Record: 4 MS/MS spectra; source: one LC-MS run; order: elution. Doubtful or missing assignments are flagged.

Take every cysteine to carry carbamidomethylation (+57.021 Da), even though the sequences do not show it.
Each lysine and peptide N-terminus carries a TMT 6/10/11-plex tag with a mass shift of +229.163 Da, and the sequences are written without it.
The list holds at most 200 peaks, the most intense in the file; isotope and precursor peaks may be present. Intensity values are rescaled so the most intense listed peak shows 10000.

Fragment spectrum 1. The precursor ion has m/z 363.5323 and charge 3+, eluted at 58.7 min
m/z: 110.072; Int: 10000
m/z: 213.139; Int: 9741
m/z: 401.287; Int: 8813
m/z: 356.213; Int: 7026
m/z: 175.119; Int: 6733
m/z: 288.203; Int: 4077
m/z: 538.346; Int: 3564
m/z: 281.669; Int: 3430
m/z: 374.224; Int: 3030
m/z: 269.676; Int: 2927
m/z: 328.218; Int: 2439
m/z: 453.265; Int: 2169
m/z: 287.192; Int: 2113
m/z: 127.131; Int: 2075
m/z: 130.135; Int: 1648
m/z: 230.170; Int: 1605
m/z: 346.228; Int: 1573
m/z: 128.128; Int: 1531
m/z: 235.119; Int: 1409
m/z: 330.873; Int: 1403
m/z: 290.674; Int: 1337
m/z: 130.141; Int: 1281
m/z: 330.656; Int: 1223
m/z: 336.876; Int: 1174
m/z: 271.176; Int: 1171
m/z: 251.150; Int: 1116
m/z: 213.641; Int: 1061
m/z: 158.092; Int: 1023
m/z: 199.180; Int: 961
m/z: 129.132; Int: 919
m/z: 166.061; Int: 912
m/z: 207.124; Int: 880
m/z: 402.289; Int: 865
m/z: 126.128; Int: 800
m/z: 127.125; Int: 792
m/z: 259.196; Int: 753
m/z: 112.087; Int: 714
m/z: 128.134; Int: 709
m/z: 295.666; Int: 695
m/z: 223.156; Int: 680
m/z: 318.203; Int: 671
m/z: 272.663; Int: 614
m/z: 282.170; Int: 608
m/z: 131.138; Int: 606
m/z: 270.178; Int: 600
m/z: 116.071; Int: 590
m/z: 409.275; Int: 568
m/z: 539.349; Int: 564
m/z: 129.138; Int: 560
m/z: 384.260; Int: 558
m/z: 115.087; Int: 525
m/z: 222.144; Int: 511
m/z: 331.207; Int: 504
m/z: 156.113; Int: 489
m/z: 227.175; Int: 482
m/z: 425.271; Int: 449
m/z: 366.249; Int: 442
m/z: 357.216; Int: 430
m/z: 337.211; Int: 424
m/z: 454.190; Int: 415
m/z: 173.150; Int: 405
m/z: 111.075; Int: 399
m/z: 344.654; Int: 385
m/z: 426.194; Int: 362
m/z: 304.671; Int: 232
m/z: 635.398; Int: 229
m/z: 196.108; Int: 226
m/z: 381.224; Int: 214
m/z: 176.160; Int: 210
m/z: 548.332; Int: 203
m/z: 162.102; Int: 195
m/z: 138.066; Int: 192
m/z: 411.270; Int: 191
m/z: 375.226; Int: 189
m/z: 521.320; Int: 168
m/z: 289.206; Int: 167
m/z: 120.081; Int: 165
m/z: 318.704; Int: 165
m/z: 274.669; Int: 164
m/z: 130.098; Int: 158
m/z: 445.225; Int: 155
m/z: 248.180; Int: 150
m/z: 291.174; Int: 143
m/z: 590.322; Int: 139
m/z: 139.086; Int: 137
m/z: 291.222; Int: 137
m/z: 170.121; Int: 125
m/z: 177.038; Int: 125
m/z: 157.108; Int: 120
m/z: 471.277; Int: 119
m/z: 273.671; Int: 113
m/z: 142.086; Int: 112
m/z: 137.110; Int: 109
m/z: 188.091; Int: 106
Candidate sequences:
- GS[Phospho]PHLLR (prob. 0.99)
PTMs: phosphorylation on S2; Theoretical neutral mass: 1087.5742 Da; Explained intensity: 69%; Cleavages seen: 6 of 6
Fragment assignments:
m/z 110.072: imm. H
m/z 111.075: imm. H M+1
m/z 112.087: imm. R-NH3
m/z 126.128: reporter
m/z 127.125: reporter
m/z 127.131: reporter
m/z 128.128: reporter
m/z 128.134: reporter
m/z 129.132: reporter
m/z 129.138: reporter
m/z 130.135: reporter
m/z 130.141: reporter
m/z 131.138: reporter
m/z 157.108: y1-H2O
m/z 158.092: y1-NH3
m/z 175.119: y1
m/z 199.180: int(LL-CO)
m/z 207.124: int(PH-CO)
m/z 223.156: int(HL-CO)
m/z 227.175: int(LL)
m/z 230.170: whole tag
m/z 235.119: int(PH)
m/z 251.150: int(HL)
m/z 259.196: a1
m/z 269.676: y4++
m/z 270.178: y4++ M+1
m/z 271.176: y2-NH3
m/z 287.192: b1
m/z 288.203: y2
m/z 289.206: y2 M+1
m/z 295.666: b4-H3PO4++
m/z 318.203: y5++
m/z 318.704: y5++ M+1
m/z 330.873: prec-H3PO4+++
m/z 331.207: prec-H3PO4+++ M+1
m/z 344.654: b4++
m/z 356.213: b2-H3PO4
m/z 357.216: b2-H3PO4 M+1
m/z 384.260: y3-NH3
m/z 401.287: y3
m/z 402.289: y3 M+1
m/z 426.194: a2
m/z 453.265: b3-H3PO4
m/z 454.190: b2
m/z 521.320: y4-NH3
m/z 538.346: y4
m/z 539.349: y4 M+1
m/z 590.322: b4-H3PO4
m/z 635.398: y5

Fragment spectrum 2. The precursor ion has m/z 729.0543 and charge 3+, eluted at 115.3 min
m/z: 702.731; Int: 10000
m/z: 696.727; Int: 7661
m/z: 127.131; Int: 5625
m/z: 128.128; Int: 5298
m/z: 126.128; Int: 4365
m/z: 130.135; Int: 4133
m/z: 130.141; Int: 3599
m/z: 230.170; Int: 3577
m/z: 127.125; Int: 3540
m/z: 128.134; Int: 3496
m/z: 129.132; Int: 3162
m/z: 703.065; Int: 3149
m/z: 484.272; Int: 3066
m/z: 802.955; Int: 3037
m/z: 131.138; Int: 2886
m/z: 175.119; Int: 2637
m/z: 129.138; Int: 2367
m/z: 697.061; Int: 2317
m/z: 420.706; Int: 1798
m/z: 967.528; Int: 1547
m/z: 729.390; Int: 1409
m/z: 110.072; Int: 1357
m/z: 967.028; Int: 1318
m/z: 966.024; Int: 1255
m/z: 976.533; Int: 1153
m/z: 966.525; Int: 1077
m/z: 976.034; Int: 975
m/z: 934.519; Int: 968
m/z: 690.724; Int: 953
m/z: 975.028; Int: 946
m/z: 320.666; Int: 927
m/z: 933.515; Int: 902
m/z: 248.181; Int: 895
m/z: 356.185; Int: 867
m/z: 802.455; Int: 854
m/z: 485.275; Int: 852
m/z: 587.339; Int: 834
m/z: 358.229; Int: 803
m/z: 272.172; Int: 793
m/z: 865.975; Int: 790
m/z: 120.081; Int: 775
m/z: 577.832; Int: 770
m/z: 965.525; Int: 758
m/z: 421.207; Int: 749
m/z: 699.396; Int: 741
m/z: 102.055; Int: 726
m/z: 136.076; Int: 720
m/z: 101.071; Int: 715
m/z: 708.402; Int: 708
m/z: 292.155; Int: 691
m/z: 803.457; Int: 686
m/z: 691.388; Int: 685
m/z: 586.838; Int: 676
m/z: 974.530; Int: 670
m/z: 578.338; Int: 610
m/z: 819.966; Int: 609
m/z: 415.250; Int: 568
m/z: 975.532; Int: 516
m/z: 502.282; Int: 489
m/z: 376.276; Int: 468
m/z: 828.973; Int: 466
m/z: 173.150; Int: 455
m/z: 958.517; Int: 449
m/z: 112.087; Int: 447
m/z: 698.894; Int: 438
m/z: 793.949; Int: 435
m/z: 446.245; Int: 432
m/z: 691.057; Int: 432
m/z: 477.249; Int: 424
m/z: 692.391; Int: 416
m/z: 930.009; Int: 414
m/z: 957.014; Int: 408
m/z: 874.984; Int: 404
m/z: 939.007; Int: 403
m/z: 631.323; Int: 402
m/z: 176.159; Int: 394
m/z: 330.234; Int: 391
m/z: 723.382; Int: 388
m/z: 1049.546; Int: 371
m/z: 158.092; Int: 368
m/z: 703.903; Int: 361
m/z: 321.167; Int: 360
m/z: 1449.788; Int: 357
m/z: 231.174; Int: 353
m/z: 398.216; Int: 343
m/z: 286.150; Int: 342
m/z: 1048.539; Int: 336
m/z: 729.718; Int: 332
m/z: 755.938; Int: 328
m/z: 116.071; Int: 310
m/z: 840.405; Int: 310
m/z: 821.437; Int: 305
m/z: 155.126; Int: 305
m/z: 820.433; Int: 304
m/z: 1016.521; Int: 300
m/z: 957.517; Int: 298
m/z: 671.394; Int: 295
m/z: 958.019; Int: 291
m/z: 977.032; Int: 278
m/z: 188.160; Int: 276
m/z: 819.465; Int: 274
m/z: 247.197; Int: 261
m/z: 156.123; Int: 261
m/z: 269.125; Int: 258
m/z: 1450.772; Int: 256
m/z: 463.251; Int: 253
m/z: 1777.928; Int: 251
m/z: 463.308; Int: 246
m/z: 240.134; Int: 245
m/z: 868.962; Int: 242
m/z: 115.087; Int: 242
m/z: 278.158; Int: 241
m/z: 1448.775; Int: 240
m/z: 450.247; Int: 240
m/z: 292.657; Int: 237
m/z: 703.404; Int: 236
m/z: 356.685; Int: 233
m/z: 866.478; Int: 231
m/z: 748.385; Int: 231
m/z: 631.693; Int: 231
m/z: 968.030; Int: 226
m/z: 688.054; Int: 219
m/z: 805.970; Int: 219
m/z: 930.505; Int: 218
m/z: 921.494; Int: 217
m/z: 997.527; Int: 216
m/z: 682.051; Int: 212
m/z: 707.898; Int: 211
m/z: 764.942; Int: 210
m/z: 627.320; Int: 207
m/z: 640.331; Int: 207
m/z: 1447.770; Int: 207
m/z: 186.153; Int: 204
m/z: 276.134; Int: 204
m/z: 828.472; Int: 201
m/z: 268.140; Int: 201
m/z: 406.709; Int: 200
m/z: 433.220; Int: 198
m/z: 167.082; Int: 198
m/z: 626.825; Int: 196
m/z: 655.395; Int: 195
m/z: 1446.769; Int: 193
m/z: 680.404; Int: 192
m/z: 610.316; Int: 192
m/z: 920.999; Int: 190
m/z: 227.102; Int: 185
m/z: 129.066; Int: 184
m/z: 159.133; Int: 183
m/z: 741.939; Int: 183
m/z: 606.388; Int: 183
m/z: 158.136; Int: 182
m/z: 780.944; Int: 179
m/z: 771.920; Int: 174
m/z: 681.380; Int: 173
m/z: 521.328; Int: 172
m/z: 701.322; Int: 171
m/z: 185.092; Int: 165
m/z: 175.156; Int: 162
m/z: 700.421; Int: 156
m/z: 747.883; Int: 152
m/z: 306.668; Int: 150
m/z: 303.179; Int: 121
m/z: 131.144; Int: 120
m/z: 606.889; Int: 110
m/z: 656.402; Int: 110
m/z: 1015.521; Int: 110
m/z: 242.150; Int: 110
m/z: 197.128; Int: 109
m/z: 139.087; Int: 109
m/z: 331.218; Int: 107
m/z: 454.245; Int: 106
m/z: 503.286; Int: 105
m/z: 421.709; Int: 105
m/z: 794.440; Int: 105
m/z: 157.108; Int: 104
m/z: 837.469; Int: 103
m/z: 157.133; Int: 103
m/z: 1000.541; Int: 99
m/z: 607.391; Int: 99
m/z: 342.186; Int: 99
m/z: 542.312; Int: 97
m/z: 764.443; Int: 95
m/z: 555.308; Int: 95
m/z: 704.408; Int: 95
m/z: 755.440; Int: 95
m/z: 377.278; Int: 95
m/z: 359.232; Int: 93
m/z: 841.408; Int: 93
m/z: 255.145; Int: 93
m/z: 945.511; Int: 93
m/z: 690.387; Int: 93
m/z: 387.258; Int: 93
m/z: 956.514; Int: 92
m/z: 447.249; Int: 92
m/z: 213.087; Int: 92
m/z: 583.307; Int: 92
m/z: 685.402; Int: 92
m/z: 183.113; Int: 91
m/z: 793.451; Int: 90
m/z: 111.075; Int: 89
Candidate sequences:
- QGS[Phospho]PTKDIEIQFQR (prob. 0.90)
- QGSPT[Phospho]KDIEIQFQR (prob. 0.10)
Localization is not certain.
PTMs: phosphorylation on S3; Theoretical neutral mass: 2184.1346 Da; Explained intensity: 45%; Cleavages seen: 10 of 13
Fragment assignments, assuming the first:
m/z 101.071: imm. Q
m/z 102.055: imm. E
m/z 112.087: imm. R-NH3
m/z 120.081: imm. F
m/z 126.128: reporter
m/z 127.125: reporter
m/z 127.131: reporter
m/z 128.128: reporter
m/z 128.134: reporter
m/z 129.132: reporter
m/z 129.138: reporter
m/z 130.135: reporter
m/z 130.141: reporter
m/z 131.138: reporter
m/z 131.144: reporter
m/z 157.108: y1-H2O
m/z 158.092: y1-NH3
m/z 175.119: y1
m/z 230.170: whole tag
m/z 231.174: whole tag M+1
m/z 286.150: y2-NH3
m/z 303.179: y2
m/z 330.234: a1
m/z 358.229: b1
m/z 359.232: b1 M+1
m/z 387.258: a2
m/z 415.250: b2
m/z 433.220: y3-NH3
m/z 450.247: y3
m/z 484.272: b3-H3PO4
m/z 485.275: b3-H3PO4 M+1
m/z 577.832: b7-H3PO4++
m/z 578.338: b7-H3PO4++ M+1
m/z 626.825: b7++
m/z 691.388: y5
m/z 692.391: y5 M+1
m/z 698.894: b9-H3PO4++
m/z 699.396: b9-H3PO4++ M+1
m/z 723.382: prec-NH3+++
m/z 747.883: b9++
m/z 748.385: b9++ M+1
m/z 755.440: b10-H3PO4++
m/z 793.451: y11-H2O++
m/z 802.455: y11++
m/z 819.465: b11-H3PO4++
m/z 820.433: y6
m/z 821.437: y6 M+1
m/z 933.515: y7
m/z 934.519: y7 M+1
m/z 1048.539: y8
m/z 1049.546: y8 M+1

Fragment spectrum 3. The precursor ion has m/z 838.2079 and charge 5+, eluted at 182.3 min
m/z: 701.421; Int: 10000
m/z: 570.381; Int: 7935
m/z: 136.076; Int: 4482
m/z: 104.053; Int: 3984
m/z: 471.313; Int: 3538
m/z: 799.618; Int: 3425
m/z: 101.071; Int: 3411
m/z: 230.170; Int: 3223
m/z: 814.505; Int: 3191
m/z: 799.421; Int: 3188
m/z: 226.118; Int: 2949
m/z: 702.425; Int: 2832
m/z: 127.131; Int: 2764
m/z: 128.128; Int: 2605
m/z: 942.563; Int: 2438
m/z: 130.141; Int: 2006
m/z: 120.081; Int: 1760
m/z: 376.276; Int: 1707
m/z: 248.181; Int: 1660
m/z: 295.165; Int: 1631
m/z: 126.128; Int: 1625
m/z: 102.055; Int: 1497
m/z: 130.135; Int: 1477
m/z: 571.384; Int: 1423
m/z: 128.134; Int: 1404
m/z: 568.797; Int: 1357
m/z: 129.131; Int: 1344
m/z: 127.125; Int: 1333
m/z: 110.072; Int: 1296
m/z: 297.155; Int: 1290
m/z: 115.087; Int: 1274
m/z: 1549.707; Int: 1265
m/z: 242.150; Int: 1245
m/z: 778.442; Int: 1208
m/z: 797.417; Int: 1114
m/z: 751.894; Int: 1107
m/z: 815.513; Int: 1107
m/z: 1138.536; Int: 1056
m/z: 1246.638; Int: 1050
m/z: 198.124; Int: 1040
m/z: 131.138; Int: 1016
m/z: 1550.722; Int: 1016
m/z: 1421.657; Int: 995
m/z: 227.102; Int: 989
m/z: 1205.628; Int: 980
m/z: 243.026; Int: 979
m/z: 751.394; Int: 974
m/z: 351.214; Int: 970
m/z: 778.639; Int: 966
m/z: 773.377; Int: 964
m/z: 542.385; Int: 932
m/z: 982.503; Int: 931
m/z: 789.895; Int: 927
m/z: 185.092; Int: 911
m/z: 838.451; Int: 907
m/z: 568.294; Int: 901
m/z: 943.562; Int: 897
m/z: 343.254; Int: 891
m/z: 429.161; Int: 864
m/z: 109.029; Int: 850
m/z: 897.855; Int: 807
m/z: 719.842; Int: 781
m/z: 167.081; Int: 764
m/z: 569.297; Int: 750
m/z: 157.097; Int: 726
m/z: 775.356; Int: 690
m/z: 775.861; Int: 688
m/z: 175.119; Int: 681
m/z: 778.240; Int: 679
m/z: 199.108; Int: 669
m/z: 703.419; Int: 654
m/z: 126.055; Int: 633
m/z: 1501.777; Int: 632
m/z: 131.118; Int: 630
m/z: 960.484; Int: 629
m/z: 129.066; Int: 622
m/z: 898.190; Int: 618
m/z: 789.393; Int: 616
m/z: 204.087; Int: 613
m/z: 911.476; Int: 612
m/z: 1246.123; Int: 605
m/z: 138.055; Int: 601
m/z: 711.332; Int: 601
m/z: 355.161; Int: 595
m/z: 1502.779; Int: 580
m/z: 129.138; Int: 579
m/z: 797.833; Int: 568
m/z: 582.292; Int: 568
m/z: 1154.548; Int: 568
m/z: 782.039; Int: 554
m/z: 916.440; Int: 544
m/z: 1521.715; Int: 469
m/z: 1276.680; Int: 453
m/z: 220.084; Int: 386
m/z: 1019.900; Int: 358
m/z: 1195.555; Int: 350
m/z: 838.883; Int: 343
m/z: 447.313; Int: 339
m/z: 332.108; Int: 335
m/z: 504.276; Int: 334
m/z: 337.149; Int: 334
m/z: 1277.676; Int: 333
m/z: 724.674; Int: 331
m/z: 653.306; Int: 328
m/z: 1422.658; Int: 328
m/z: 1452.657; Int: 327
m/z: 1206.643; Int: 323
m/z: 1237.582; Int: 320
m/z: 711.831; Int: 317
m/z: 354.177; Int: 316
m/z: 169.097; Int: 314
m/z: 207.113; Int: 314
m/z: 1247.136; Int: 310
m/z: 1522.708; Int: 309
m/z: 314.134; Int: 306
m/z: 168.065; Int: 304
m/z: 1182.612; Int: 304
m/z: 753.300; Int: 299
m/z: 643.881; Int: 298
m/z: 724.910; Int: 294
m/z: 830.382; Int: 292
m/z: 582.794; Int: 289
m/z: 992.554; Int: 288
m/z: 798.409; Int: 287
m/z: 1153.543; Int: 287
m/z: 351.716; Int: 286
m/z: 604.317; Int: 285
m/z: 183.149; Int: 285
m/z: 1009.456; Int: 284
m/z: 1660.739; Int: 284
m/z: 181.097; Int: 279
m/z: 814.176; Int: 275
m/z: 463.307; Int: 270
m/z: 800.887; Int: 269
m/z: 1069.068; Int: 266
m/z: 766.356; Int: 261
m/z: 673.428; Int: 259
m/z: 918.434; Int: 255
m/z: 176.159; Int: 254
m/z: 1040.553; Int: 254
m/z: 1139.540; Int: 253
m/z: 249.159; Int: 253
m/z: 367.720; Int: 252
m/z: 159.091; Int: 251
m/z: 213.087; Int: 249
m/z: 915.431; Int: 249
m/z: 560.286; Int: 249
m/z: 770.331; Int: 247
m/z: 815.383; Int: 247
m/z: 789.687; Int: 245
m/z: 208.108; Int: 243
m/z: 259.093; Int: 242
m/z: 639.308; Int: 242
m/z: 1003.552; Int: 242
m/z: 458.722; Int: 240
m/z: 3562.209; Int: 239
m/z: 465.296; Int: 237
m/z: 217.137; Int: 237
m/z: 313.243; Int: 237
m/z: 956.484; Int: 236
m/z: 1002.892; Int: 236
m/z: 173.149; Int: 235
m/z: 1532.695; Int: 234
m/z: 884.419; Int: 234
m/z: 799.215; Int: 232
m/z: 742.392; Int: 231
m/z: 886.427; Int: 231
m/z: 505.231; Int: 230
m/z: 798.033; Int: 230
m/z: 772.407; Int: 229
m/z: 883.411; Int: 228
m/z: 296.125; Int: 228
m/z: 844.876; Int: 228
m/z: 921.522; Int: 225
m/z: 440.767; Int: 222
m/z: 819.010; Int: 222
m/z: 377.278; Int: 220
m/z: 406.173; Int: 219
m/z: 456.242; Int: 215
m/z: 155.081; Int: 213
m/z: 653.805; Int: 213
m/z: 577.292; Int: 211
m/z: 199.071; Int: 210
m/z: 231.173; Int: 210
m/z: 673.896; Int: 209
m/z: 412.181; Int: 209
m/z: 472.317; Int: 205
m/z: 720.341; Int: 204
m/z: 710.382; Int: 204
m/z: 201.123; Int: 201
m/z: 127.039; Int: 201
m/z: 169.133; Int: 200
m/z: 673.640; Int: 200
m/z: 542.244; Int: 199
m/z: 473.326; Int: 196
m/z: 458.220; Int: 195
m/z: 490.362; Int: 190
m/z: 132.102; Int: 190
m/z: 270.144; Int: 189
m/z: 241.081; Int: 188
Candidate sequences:
- LQVMIQPS[Phospho]EDIVRPENGPEQPQAGSSAS[Phospho]KEAYI (prob. 0.20)
- LQVMIQPSEDIVRPENGPEQPQAGSS[Phospho]AS[Phospho]KEAYI (prob. 0.20)
- LQVMIQPSEDIVRPENGPEQPQAGS[Phospho]SAS[Phospho]KEAYI (prob. 0.15)
- LQVMIQPS[Phospho]EDIVRPENGPEQPQAGS[Phospho]SASKEAYI (prob. 0.10)
- anything else (prob. 0.35)
Localization is not certain.
Fragment assignments, assuming the first:
m/z 101.071: imm. Q
m/z 102.055: imm. E
m/z 104.053: imm. M
m/z 126.128: reporter
m/z 127.125: reporter
m/z 127.131: reporter
m/z 128.128: reporter
m/z 128.134: reporter
m/z 129.131: reporter
m/z 129.138: reporter
m/z 130.135: reporter
m/z 130.141: reporter
m/z 131.138: reporter
m/z 132.102: y1
m/z 136.076: imm. Y
m/z 230.170: whole tag
m/z 231.173: whole tag M+1
m/z 295.165: y2
m/z 297.155: int(PQA)
m/z 337.149: int(PEQ-H2O)
m/z 343.254: b1
m/z 354.177: int(QPQ)
m/z 355.161: int(PEQ)
m/z 412.181: int(GPEQ)
m/z 471.313: b2
m/z 472.317: b2 M+1
m/z 542.385: a3
m/z 570.381: b3
m/z 571.384: b3 M+1
m/z 673.428: a4
m/z 701.421: b4
m/z 702.425: b4 M+1
m/z 814.505: b5
m/z 815.513: b5 M+1
m/z 921.522: y6-H3PO4
m/z 942.563: b6
m/z 943.562: b6 M+1
m/z 992.554: y7-H3PO4

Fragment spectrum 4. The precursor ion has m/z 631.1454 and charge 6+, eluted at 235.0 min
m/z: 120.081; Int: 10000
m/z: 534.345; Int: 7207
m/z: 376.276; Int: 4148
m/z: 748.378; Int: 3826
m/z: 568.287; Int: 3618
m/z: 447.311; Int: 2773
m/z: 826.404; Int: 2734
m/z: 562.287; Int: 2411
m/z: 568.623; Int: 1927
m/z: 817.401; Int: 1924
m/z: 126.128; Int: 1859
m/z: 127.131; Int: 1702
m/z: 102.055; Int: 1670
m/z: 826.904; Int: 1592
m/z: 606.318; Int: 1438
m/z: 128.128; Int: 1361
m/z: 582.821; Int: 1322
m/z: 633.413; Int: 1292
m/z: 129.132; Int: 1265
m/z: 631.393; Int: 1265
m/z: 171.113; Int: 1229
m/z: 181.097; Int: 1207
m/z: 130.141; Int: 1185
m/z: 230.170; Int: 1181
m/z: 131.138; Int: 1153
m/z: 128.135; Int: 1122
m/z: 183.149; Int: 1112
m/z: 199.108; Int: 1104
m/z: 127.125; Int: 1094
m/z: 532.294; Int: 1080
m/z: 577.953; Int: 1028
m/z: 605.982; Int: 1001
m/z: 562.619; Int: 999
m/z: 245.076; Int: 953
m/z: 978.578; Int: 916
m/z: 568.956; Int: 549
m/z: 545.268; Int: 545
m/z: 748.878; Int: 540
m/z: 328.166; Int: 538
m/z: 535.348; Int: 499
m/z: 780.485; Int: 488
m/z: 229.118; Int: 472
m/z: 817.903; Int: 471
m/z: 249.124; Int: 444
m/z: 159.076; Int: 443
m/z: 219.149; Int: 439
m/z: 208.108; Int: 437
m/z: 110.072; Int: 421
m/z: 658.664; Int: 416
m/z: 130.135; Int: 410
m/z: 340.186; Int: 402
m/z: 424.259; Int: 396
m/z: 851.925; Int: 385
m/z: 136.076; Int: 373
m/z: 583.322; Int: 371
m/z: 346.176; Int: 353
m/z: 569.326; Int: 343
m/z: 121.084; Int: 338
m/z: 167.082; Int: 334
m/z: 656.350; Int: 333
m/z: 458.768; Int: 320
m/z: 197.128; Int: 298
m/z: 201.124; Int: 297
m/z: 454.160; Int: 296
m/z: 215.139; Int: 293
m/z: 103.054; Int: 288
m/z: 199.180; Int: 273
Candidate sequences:
- MKESETFS[Phospho]DSS[Phospho]PIEIIDEFPTFVSAK (prob. 0.60)
- MKESETFSDS[Phospho]S[Phospho]PIEIIDEFPTFVSAK (prob. 0.15)
- MKESETFS[Phospho]DS[Phospho]SPIEIIDEFPTFVSAK (prob. 0.10)
- anything else (prob. 0.15)
Localization is not certain.
Fragment assignments, assuming the first:
m/z 102.055: imm. E
m/z 120.081: imm. F
m/z 121.084: imm. F M+1
m/z 126.128: reporter
m/z 127.125: reporter
m/z 127.131: reporter
m/z 128.128: reporter
m/z 128.135: reporter
m/z 129.132: reporter
m/z 130.135: reporter
m/z 130.141: reporter
m/z 131.138: reporter
m/z 159.076: int(SA)
m/z 171.113: int(PT-CO)
m/z 181.097: int(PT-H2O)
m/z 199.108: int(PT)
m/z 201.124: int(ID-CO)
m/z 229.118: int(ID)
m/z 230.170: whole tag
m/z 245.076: int(DE)
m/z 249.124: int(TF)
m/z 328.166: int(FPT-H2O)
m/z 340.186: int(PIE)
m/z 346.176: int(FPT)
m/z 376.276: y1
m/z 424.259: b3++
m/z 447.311: y2
m/z 458.768: b4-H2O++
m/z 532.294: b5++
m/z 534.345: y3
m/z 535.348: y3 M+1
m/z 582.821: b6++
m/z 583.322: b6++ M+1
m/z 633.413: y4
m/z 656.350: b7++
m/z 748.378: b9-H3PO4++
m/z 748.878: b9-H3PO4++ M+1
m/z 780.485: y5
m/z 978.578: y7

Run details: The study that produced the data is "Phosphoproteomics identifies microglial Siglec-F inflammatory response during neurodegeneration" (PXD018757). The sample under study is from Mus musculus. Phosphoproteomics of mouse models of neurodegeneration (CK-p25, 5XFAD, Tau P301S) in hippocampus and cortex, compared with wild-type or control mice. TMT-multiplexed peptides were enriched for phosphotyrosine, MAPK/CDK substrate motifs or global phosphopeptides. Sample conditions: method: TMT labelled, phosphopeptide enrichment, LC-MS/MS. Digestion enzyme: trypsin. Acquired with HCD fragmentation.